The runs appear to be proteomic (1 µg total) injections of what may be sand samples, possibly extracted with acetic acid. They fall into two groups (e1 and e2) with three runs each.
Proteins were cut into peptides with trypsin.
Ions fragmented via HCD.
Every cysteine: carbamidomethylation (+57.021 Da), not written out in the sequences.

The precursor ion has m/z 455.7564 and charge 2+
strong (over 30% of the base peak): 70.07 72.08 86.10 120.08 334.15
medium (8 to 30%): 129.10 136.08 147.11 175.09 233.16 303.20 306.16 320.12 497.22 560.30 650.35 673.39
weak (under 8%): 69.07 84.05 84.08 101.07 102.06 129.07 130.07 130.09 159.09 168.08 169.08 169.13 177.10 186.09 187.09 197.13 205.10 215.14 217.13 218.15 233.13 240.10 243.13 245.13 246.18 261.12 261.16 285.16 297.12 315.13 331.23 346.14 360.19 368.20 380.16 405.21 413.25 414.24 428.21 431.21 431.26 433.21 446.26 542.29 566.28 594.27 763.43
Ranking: {"FLGFDLAK": "99%"}
Formula: C45H67N9O11; Error: +2.5 ppm; Explained intensity: 47%; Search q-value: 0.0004; Neutral mass: 909.498 Da; Order taken from the database: G3-F4
Interpreted peaks:
K-NH3 immonium: 84.08
L/I immonium: 86.10
F immonium: 120.08
y1-H2O: 129.10
y1-NH3: 130.09
y1: 147.11
internal GF-CO: 177.10
internal GF: 205.10
y2: 218.15
a2: 233.16
b2: 261.16
internal GFD: 320.12
y3: 331.23
internal LGFD: 433.21
y4: 446.26
y6: 650.35
y7: 763.43
Probable co-eluting peptide: FWYPVIEQGVK, charge 3, m/z 455.91; its peaks: y2 246.18, y3 303.20, b2 334.15, y4 431.26, b3 497.22, y5 560.30, b4 594.27, y6 673.39